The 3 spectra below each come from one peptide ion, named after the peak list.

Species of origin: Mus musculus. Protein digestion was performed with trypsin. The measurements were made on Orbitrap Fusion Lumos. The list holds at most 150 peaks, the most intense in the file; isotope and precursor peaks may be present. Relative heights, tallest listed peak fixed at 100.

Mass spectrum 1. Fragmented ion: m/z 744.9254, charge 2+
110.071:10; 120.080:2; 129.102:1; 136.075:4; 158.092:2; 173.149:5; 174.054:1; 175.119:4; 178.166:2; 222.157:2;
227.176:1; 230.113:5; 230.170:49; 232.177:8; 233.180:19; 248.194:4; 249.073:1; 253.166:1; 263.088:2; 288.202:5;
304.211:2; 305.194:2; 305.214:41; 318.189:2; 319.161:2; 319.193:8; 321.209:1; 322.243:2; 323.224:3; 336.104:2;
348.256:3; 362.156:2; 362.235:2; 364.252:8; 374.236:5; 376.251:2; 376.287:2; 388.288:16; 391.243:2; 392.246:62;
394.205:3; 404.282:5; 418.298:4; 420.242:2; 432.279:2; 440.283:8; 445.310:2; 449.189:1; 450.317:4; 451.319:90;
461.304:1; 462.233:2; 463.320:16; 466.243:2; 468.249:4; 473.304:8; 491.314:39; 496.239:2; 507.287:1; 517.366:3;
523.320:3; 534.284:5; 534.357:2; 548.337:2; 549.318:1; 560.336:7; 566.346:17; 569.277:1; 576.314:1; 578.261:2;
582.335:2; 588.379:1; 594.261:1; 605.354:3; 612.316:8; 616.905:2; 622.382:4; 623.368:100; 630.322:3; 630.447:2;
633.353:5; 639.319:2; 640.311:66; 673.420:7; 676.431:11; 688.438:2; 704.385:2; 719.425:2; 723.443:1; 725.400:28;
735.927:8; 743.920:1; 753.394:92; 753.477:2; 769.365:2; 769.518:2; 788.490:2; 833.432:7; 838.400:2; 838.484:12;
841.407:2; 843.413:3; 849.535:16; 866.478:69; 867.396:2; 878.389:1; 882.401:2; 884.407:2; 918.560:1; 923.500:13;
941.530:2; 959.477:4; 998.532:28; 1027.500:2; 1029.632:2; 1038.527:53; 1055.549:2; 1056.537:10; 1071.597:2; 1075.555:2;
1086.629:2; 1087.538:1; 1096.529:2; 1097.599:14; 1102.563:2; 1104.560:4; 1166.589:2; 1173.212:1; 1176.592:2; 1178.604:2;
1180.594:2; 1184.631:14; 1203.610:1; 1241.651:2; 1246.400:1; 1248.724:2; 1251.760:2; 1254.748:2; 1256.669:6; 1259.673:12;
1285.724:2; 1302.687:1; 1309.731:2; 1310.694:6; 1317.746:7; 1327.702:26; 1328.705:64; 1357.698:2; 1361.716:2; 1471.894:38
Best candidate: [+304.2071]-SVC[+45.9877]LIGDK[+304.2071] (probable)
From protein: SWI/SNF-related matrix-associated actin-dependent regulator of chromatin subfamily A member 5 (Smarca5, Q91ZW3)
Taxon: Mus musculus
Fragment matches: 451.319 = y1, 566.346 = y2, 623.368 = y3, 849.535 = y5, 998.532 = y6, 1097.599 = y7, 392.246 = b1, 491.314 = b2, 640.311 = b3, 753.394 = b4, 866.478 = b5, 923.500 = b6, 1038.527 = b7, 548.337 = y2-H2O, 549.318 = y2-NH3, 605.354 = y3-H2O, 719.425 = y4-NH3, 473.304 = b2-H2O, 364.252 = a1, 463.320 = a2, 612.316 = a3, 725.400 = a4, 838.484 = a5, 227.176 = internal LI, 249.073 = internal VC[+45.9877], 263.088 = internal C[+45.9877]L, 362.156 = internal VC[+45.9877]L, 305.214 = intact tag

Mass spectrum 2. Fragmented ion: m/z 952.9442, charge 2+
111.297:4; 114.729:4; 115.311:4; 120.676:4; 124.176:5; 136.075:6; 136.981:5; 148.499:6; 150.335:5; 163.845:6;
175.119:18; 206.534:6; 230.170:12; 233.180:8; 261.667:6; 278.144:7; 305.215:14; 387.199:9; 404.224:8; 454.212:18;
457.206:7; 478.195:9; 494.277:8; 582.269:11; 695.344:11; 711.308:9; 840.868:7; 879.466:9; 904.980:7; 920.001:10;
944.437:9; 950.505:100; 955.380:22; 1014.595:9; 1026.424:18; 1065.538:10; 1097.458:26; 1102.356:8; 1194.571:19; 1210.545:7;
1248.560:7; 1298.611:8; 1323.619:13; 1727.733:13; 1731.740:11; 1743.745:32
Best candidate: [+304.2071]-C[+45.9877]QEEDAAIYQASAR (probable)
From protein: Alpha-protein kinase 3 (Alpk3, Q924C5)
Taxon: Mus musculus
Fragment matches: 175.119 = y1, 404.224 = y4, 695.344 = y6, 879.466 = y8, 950.505 = y9, 1065.538 = y10, 1194.571 = y11, 1323.619 = y12, 454.212 = b1, 582.269 = b2, 711.308 = b3, 955.380 = b5, 1026.424 = b6, 1097.458 = b7, 1210.545 = b8, 387.199 = y4-NH3, 944.437 = precursor-NH3++, 136.075 = imm Y, 305.215 = intact tag

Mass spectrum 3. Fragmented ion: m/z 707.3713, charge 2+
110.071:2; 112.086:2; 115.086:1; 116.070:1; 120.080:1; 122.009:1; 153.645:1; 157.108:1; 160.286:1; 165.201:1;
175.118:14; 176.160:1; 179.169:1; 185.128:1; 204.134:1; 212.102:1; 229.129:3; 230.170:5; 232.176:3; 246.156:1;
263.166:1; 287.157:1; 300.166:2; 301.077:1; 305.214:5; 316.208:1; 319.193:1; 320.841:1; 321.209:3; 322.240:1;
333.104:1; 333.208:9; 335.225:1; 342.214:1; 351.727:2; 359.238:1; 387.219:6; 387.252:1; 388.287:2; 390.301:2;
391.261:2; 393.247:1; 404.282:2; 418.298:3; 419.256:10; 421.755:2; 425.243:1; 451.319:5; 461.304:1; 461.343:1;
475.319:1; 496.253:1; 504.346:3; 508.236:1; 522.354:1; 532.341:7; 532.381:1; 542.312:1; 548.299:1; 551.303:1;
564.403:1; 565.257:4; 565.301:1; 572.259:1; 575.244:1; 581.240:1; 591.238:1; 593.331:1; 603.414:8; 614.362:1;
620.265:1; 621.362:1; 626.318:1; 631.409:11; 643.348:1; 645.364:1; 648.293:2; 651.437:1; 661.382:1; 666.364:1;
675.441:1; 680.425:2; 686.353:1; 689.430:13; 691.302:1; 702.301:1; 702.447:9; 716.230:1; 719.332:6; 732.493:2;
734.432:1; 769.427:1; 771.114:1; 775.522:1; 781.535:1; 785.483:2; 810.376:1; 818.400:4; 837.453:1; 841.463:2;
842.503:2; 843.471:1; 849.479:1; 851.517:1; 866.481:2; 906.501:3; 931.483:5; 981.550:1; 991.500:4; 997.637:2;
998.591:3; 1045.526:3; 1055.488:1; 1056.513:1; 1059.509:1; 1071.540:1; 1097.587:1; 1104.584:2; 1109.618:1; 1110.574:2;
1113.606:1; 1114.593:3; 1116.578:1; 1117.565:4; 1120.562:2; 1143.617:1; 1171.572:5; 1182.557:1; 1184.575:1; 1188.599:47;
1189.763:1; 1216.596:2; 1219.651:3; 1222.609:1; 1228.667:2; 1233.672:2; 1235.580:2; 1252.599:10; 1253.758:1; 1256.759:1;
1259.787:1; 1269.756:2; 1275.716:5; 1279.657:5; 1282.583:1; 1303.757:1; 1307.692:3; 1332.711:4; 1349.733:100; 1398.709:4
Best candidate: [+304.2071]-NLVAM[+15.9949]GC[+45.9877]LAR (probable)
From protein: Immunoglobulin heavy constant mu (Ighm, P01872)
Taxon: Mus musculus
Fragment matches: 175.118 = y1, 246.156 = y2, 359.238 = y3, 508.236 = y4, 565.257 = y5, 419.256 = b1, 532.341 = b2, 631.409 = b3, 702.447 = b4, 849.479 = b5, 906.501 = b6, 157.108 = y1-H2O, 229.129 = y2-NH3, 342.214 = y3-NH3, 648.293 = y6-CH4SO, 719.332 = y7-CH4SO, 818.400 = y8-CH4SO, 931.483 = y9-CH4SO, 785.483 = b5-CH4SO, 842.503 = b6-CH4SO, 991.500 = b7-CH4SO, 1104.584 = b8-CH4SO, 391.261 = a1, 504.346 = a2, 603.414 = a3, 112.086 = imm R-NH3, 305.214 = intact tag